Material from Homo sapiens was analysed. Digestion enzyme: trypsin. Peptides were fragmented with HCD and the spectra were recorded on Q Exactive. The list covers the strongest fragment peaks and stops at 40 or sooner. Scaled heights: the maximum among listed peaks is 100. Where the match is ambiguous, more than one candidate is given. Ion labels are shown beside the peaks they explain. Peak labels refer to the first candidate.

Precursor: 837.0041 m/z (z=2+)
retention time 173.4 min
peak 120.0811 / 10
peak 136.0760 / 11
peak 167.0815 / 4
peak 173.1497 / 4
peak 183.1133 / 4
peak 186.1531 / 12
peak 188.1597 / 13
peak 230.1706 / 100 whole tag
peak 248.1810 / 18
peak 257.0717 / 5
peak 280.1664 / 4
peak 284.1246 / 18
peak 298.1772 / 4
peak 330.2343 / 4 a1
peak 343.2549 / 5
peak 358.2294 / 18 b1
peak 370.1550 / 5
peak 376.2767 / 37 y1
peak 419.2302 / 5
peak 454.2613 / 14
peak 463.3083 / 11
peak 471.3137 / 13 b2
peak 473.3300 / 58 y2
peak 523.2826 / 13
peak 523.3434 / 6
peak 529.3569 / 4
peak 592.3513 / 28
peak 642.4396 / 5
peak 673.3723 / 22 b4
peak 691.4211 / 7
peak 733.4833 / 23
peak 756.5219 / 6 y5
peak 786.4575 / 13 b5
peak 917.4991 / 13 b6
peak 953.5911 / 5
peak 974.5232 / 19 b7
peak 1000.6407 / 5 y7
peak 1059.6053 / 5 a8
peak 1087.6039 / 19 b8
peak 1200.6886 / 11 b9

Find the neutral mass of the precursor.
Mass (neutral) 1671.994 Da, computed as (m/z − 1.00728) × 2.

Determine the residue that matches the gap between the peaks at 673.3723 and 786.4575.
The spacing comes out at 113.0852. That corresponds to leucine or isoleucine (L/I), residue mass 113.0841.

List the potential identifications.
[+229.1629]-QISDLMGLIPK[+229.1629] (99%)